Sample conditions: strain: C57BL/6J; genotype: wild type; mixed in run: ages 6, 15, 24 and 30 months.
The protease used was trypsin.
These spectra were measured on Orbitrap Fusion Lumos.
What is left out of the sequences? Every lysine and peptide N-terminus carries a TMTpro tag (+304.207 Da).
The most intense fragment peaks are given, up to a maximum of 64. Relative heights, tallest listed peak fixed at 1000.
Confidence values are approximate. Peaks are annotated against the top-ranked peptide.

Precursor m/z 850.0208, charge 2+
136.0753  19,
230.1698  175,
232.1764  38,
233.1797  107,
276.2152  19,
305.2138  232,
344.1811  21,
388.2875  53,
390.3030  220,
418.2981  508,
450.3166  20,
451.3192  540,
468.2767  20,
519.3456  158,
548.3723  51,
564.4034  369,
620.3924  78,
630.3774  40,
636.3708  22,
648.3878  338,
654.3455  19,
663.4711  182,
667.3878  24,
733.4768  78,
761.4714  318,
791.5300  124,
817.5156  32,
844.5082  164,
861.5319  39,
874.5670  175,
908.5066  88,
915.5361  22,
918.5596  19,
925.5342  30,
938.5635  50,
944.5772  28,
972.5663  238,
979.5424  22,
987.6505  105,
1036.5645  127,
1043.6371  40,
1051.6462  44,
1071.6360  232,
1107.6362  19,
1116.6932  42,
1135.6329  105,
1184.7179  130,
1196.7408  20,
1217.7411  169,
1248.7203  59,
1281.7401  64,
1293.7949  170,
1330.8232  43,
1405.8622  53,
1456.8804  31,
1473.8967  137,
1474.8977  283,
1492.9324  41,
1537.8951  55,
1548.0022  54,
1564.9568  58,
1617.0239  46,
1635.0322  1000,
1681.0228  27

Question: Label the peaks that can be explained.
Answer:
y1 +K: 451.3192
y2 +L: 564.4034
y3 +V: 663.4711
y4 +Q: 791.5300
y5 +M(ox): 938.5635
y6 +L: 1051.6462
y8 +TE: 1281.7401
b1 +I: 418.2981
b2 +T: 519.3456
b3 +E: 648.3878
b4 +L: 761.4714
b5 +M(ox): 908.5066
b6 +Q: 1036.5645
b7 +V: 1135.6329
b8 +L: 1248.7203
y5-CH4SO: 874.5670
y6-CH4SO: 987.6505
y7-CH4SO: 1116.6932
y8-CH4SO: 1217.7411
b3-H2O: 630.3774
b5-CH4SO: 844.5082
b6-CH4SO: 972.5663
b7-CH4SO: 1071.6360
b8-CH4SO: 1184.7179
a1: 390.3030
a3: 620.3924
a4: 733.4768
a7: 1107.6362
internal TEL: 344.1811
tag ion: 305.2138

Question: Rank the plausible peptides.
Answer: ITELM(ox)QVLK, confident, 99%

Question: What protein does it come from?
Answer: ATP-binding cassette sub-family D member 3 (Abcd3, P55096), residues 391 to 399.

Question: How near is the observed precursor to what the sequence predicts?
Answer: A theoretical m/z of 850.0196 puts the error at +1.4 ppm.

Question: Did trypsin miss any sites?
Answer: None present.